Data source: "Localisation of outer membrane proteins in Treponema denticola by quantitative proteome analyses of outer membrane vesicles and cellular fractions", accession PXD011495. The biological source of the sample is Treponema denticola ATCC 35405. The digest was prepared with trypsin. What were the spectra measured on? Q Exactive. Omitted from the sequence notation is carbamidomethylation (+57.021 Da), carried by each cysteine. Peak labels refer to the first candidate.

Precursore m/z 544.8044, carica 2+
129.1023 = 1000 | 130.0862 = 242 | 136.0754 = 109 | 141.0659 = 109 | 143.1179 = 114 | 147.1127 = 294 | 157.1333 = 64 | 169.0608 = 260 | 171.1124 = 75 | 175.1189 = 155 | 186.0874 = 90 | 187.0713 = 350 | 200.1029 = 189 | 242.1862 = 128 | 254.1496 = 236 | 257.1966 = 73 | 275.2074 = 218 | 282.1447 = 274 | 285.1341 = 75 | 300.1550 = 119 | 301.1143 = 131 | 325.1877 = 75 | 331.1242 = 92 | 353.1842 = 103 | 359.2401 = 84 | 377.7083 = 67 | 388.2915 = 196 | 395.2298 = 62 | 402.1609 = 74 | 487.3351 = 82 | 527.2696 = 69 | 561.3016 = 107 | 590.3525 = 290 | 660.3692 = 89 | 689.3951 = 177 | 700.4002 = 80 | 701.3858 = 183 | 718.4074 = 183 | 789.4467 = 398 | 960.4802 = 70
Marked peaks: 147.1127 y1, 275.2074 y2, 388.2915 y3, 590.3525 y5, 718.4074 y6, 789.4467 y7, 395.2298 y7^2, 187.0713 b2, 300.1550 b3, 129.1023 y1-H2O, 130.0862 y1-NH3, 257.1966 y2-H2O, 700.4002 y6-H2O, 701.3858 y6-NH3, 169.0608 b2-H2O, 282.1447 b3-H2O, 353.1842 b4-H2O, 143.1179 int GL-CO, 171.1124 int GL, 200.1029 int AQ, 242.1862 int LK, 331.1242 int QSD, 402.1609 int AQSD
Call: EGLAQSDLKK
Estimated confidence: fairly high, 90%
Modified residues: none
Elemental formula: C46H81N13O17
Calculated monoisotopic mass: 1087.5873 Da
Matched intensity: 74%
Backbone bonds with an ion: 7 of 9
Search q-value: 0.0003
Protein match: Glutamyl-tRNA(Gln) amidotransferase subunit C (gatC, Q73Q67)
Location: 74-83
Species: Treponema denticola
Observed mass: 1087.594 Da
Order not fixed by the main ion series: E1-G2, S6-D7